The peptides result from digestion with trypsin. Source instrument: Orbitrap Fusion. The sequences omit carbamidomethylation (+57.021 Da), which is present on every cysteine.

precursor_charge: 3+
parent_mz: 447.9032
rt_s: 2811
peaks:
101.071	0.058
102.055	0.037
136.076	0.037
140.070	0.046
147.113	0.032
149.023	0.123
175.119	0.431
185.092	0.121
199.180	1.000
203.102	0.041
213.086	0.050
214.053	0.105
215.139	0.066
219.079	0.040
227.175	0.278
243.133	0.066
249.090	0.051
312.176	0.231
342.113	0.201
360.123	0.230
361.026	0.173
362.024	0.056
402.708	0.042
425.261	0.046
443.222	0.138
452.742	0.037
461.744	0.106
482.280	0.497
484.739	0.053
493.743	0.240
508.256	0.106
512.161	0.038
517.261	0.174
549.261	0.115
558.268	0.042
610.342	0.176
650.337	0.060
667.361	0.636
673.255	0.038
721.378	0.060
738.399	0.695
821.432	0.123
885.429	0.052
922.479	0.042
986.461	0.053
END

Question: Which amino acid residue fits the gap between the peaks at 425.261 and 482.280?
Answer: The separation is 57.019, consistent with glycine (G) at residue mass 57.021.

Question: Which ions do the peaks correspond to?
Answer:
immonium Q	101.071
immonium E	102.055
y1	175.119
a2	199.180
internal-LE-CO	215.139
internal-M[+15.9949]A	219.079
b2	227.175
internal-LE	243.133
internal-TM[+15.9949]	249.090
y2	312.176
y3	425.261
y8²⁺	443.222
y9-CH4SO²⁺	461.744
y4	482.280
y9-H2O²⁺	484.739
y9²⁺	493.743
y10-H2O²⁺	549.261
y10²⁺	558.268
y5	610.342
y6-NH3	650.337
y6	667.361
y7-NH3	721.378
y7	738.399
y8-CH4SO	821.432
y8	885.429
y9-CH4SO	922.479

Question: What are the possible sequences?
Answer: LLETM[+15.9949]AGQGLHR (confidence 0.99)

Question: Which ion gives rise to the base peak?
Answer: m/z 199.180: a2, the first 2 residues (LL), charge 1+, minus CO.